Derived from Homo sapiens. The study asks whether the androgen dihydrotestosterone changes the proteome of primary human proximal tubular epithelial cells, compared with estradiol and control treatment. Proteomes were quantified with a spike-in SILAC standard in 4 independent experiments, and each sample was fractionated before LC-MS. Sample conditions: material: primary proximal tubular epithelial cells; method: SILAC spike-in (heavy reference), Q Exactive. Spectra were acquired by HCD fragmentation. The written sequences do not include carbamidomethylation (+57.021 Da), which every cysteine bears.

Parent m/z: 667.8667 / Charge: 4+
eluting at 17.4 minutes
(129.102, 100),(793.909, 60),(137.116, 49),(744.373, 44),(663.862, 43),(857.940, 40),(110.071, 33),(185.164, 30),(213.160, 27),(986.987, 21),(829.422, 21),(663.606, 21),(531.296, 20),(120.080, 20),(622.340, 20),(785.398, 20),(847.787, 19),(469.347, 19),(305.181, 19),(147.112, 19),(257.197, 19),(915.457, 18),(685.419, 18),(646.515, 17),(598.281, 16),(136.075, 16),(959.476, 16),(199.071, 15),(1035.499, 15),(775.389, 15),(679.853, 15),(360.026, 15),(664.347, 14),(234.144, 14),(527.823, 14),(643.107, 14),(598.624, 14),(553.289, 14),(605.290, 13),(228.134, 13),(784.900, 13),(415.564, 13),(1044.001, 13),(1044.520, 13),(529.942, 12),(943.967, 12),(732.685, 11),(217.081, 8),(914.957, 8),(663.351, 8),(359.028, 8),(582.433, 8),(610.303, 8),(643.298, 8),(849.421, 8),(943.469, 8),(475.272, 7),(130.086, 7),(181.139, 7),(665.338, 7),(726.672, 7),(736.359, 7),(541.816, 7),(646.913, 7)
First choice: KKLVINSGNGAVEDRKPSGLNGEASK (confidence 99%)
Chemical formula: C112H194N36O39
Precursor error: +2.7 ppm
Residues the ladder does not order: L3-V4, R15-K16, P17-S18, G19-L20, N21-E23
Peak labels:
(129.102, 100) = b2++,(793.909, 60) = y15++,(137.116, 49) = ?,(744.373, 44) = y14++,(663.862, 43) = precursor-NH3++++ 13C,(857.940, 40) = y17++,(110.071, 33) = ?,(185.164, 30) = LV-CO internal,(213.160, 27) = LV internal,(986.987, 21) = y20++,(829.422, 21) = y16++,(663.606, 21) = precursor-NH3++++,(531.296, 20) = ?,(120.080, 20) = ?,(622.340, 20) = y12++,(785.398, 20) = y15-NH3++,(847.787, 19) = ?,(469.347, 19) = b4,(305.181, 19) = y3,(147.112, 19) = y1,(257.197, 19) = b2,(915.457, 18) = ?,(685.419, 18) = ?,(646.515, 17) = ?,(598.281, 16) = ?,(136.075, 16) = ?,(959.476, 16) = y10,(199.071, 15) = ?,(1035.499, 15) = y21-NH3++,(775.389, 15) = y8,(679.853, 15) = y13++,(360.026, 15) = ?,(664.347, 14) = ?,(234.144, 14) = y2,(527.823, 14) = ?,(643.107, 14) = ?,(598.624, 14) = ?,(553.289, 14) = y16+++,(605.290, 13) = y6,(228.134, 13) = IN internal,(784.900, 13) = y15-H2O++,(415.564, 13) = ?,(1044.001, 13) = y21++,(1044.520, 13) = ?,(529.942, 12) = ?,(943.967, 12) = y19++ 13C,(732.685, 11) = ?,(217.081, 8) = ?,(914.957, 8) = y18++,(663.351, 8) = precursor-H2O++++,(359.028, 8) = ?,(582.433, 8) = b5,(610.303, 8) = y18+++,(643.298, 8) = ?,(849.421, 8) = y17-NH3++,(943.469, 8) = y19++,(475.272, 7) = ?,(130.086, 7) = y1-NH3,(181.139, 7) = ?,(665.338, 7) = ?,(726.672, 7) = ?,(736.359, 7) = ?,(541.816, 7) = b11++,(646.913, 7) = ?